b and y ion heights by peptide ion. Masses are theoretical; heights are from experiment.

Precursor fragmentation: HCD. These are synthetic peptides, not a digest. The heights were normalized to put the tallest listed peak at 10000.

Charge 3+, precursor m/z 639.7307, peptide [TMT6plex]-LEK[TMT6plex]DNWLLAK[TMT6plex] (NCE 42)
343.254 / 2200 <b1>
376.276 / 6299 <y1>
415.281 / 700 <b3 2+>
447.313 / 8301 <y2>
472.297 / 2900 <b2>
472.794 / 10000 <b4 2+>
487.305 / 200 <y6 2+>
529.816 / 6802 <b5 2+>
560.397 / 7100 <y3>
622.856 / 4299 <b6 2+>
673.481 / 3201 <y4>
679.398 / 3101 <b7 2+>
723.448 / 400 <y8 2+>
735.940 / 900 <b8 2+>
771.458 / 300 <b9 2+>
787.969 / 500 <y9 2+>
859.560 / 900 <y5>
944.582 / 500 <b4>
973.603 / 800 <y6>
1058.625 / 900 <b5>
1357.788 / 200 <b7>

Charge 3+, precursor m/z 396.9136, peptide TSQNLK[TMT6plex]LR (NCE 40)
175.119 / 10000 <y1>
189.087 / 1200 <b2>
288.203 / 2100 <y2>
323.234 / 1400 <y3 2+>
379.776 / 1600 <y4 2+>
436.798 / 2200 <y5 2+>
500.827 / 1200 <y6 2+>
544.343 / 2200 <y7 2+>
645.461 / 200 <y3>
758.545 / 200 <y4>
872.588 / 400 <y5>

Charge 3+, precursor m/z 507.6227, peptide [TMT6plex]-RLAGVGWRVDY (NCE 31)
182.081 / 1923 <y1>
193.639 / 769 <b1 2+>
285.700 / 385 <b3 2+>
297.108 / 1923 <y2>
314.211 / 1154 <b4 2+>
363.745 / 769 <b5 2+>
392.256 / 1923 <b6 2+>
485.295 / 2307 <b7 2+>
552.278 / 1154 <y4>
563.346 / 385 <b8 2+>
627.414 / 385 <b4>
738.357 / 1923 <y5>
783.504 / 385 <b6>
795.378 / 10000 <y6>
894.447 / 1538 <y7>
951.468 / 1538 <y8>
1022.505 / 1154 <y9>
1135.589 / 385 <y10>

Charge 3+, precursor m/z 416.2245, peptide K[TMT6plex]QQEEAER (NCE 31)
175.119 / 5801 <y1>
243.666 / 2600 <b2 2+>
304.162 / 2100 <y2>
307.695 / 1000 <b3 2+>
375.199 / 6499 <y3>
486.324 / 10000 <b2>
504.241 / 7700 <y4>
614.382 / 1000 <b3>
633.284 / 9702 <y5>
761.342 / 4700 <y6>

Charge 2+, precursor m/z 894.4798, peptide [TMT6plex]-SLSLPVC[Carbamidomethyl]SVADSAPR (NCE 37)
175.119 / 1100 <y1>
272.172 / 1500 <y2>
317.202 / 3999 <b1>
343.209 / 700 <y3>
430.241 / 10000 <y4>
430.286 / 1801 <b2>
517.318 / 8701 <b3>
545.268 / 500 <y5>
579.782 / 100 <y11 2+>
616.305 / 500 <y6>
630.402 / 5601 <b4>
715.373 / 300 <y7>
727.455 / 400 <b5>
802.405 / 700 <y8>
826.524 / 1200 <b6>
962.436 / 800 <y9>
986.554 / 400 <b7>
1061.504 / 400 <y10>
1073.586 / 500 <b8>
1158.557 / 5601 <y11>
1172.655 / 200 <b9>
1243.692 / 200 <b10>
1271.641 / 800 <y12>
1358.673 / 1899 <y13>
1445.751 / 700 <b12>
1471.757 / 600 <y14>
1516.788 / 100 <b13>
1613.841 / 300 <b14>

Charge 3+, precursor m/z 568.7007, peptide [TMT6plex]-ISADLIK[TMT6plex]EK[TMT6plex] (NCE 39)
343.254 / 5000 <b1>
376.276 / 4099 <y1>
430.286 / 1600 <b2>
431.792 / 1700 <y3 2+>
488.334 / 1200 <y4 2+>
501.323 / 900 <b3>
505.318 / 2500 <y2>
544.876 / 10000 <y5 2+>
600.392 / 1300 <b7 2+>
602.389 / 900 <y6 2+>
616.350 / 6602 <b4>
637.908 / 1000 <y7 2+>
664.913 / 1100 <b8 2+>
681.424 / 4700 <y8 2+>
729.434 / 1700 <b5>
842.518 / 900 <b6>
862.576 / 900 <y3>
975.660 / 200 <y4>
1088.744 / 100 <y5>
1361.840 / 100 <y8>

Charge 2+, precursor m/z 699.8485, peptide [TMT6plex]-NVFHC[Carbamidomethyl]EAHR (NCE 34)
175.119 / 10000 <y1>
312.178 / 1899 <y2>
344.213 / 6201 <b1>
383.215 / 4900 <y3>
443.282 / 5298 <b2>
508.745 / 1600 <b6 2+>
544.263 / 1600 <b7 2+>
590.350 / 3501 <b3>
672.288 / 2300 <y5>
727.409 / 2900 <b4>
809.347 / 3401 <y6>
956.416 / 5098 <y7>
1016.482 / 2600 <b6>
1055.484 / 3201 <y8>
1087.519 / 2600 <b7>
1224.578 / 3201 <b8>